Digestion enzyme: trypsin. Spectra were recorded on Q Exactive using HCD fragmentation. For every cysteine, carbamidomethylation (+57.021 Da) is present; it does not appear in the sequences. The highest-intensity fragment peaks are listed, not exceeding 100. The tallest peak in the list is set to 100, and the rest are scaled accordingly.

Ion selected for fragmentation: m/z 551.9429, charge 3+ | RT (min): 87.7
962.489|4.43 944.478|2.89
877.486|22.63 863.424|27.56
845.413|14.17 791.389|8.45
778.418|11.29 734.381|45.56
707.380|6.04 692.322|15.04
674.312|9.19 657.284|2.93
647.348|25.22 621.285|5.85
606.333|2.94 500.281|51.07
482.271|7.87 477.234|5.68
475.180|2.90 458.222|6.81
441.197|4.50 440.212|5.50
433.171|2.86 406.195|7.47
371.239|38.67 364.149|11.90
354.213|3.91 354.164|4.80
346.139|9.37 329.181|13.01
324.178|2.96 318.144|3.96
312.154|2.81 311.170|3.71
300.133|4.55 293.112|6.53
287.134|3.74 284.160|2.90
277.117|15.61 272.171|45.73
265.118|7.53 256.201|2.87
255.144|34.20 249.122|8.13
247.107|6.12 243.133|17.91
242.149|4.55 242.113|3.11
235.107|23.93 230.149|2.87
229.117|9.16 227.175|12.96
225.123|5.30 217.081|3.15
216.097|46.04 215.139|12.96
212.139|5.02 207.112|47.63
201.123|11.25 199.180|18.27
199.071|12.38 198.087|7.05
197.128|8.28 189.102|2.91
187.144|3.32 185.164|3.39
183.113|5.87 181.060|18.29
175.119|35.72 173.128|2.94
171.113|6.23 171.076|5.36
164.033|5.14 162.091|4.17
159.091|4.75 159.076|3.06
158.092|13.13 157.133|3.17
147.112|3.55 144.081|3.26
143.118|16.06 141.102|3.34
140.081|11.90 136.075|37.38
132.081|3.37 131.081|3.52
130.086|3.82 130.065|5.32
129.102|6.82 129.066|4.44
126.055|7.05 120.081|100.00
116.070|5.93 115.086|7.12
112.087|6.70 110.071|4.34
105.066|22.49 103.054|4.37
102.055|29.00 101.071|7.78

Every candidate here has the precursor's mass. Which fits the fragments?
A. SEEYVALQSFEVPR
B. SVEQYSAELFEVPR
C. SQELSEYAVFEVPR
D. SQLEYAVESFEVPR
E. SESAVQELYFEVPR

D

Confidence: confident, 99%
Matched peaks: imm(Q) = 101.071; imm(E) = 102.055; imm(R-NH3) = 112.087; imm(F) = 120.081; imm(Y) = 136.075; internal AV-CO = 143.118; y(1)-NH3 = 158.092; internal AV = 171.113; y(1) = 175.119; internal VP = 197.128; b(2)-H2O = 198.087; b(2)-NH3 = 199.071; internal VE-CO = 201.123; internal YA-CO = 207.112; internal LE-CO = 215.139; b(2) = 216.097; internal ES = 217.081; internal LE-H2O = 225.123; internal VE = 229.117; internal YA = 235.107; internal QL = 242.149; internal LE = 243.133; internal FE-CO = 249.122; y(2)-NH3 = 255.144; internal EY-CO = 265.118; y(2) = 272.171; internal FE = 277.117; internal EY = 293.112; b(3)-H2O = 311.170; b(3)-NH3 = 312.154; y(5)²⁺ = 324.178; b(3) = 329.181; internal EYA-H2O = 346.139; y(3)-NH3 = 354.213; internal EYA = 364.149; y(3) = 371.239; internal LEY = 406.195; b(4)-H2O = 440.212; b(4)-NH3 = 441.197; b(4) = 458.222; internal LEYA = 477.234; y(4)-H2O = 482.271; y(4) = 500.281; b(5) = 621.285; y(5) = 647.348; b(6)-H2O = 674.312; b(6) = 692.322; y(6) = 734.381; b(7) = 791.389; y(7)-H2O = 845.413; y(7) = 863.424; y(8)-H2O = 944.478; y(8) = 962.489